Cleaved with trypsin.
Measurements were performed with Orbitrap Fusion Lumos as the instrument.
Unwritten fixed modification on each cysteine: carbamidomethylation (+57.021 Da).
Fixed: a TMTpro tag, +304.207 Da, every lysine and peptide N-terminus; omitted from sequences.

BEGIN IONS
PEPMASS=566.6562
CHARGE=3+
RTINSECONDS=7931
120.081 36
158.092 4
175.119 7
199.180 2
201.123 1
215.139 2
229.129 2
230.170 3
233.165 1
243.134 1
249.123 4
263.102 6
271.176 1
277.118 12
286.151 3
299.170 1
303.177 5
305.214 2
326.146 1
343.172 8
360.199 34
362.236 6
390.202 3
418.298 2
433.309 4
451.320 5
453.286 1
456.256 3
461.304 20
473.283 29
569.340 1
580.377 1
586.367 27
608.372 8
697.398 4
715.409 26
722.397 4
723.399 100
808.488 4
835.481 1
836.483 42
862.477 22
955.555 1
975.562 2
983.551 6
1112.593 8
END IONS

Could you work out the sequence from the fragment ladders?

A precursor at m/z 566.6562 with charge 3+ means a neutral mass of 1696.947 Da.

y fragments, read from the C-terminus, starting with one water and one proton (19.018):
y1 175.119: +156.101 = R
y ion 303.177: +128.058 = maybe Q, or A + G; order not shown
y ion 360.199: +57.022 = G
y ion 473.283: +113.084 = L/I
y ion 586.367: +113.084 = L/I
y ion 715.409: +129.042 = E
y ion 862.477: +147.068 = F
y ion 975.562: +113.085 = L/I
Difference between MH+ and the last y ion: 722.39 = a gap, left open

b ladder, starting at 1.007 for a proton, read from the N-terminus:
b1 362.236: +361.229 = G with the terminal +304.21
b2 461.304: +99.068 = V
b3 608.372: +147.068 = F
b4 723.399: +115.027 = D
b5 836.483: +113.084 = L/I
b6 983.551: +147.068 = F
b7 1112.593: +129.042 = E

That gives GVFDLFELLG<128.058>R; these steps do not settle the rest. Any L could be I.

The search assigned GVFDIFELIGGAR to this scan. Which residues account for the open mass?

The gap of 128.058 is GA, calculated 128.059.
Calculated mass 1696.947 Da; observed 1696.947 Da.

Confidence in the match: confident, 99%
Peak assignments: 175.12 (y1), 303.18 (y3), 360.20 (y4), 473.28 (y5), 586.37 (y6), 715.41 (y7), 862.48 (y8), 975.56 (y9), 362.24 (b1), 461.30 (b2), 608.37 (b3), 723.40 (b4), 836.48 (b5), 983.55 (b6), 1112.59 (b7), 158.09 (y1-NH3), 229.13 (y2-NH3), 286.15 (y3-NH3), 343.17 (y4-NH3), 456.26 (y5-NH3), 569.34 (y6-NH3), 697.40 (y7-H2O), 433.31 (a2), 580.38 (a3), 808.49 (a5), 955.56 (a6), 215.14 (int EL-CO), 243.13 (int EL), 249.12 (int FE-CO), 263.10 (int FD), 277.12 (int FE), 299.17 (int IGGA), 390.20 (int IFE), 120.08 (imm(F)), 305.21 (intact tag)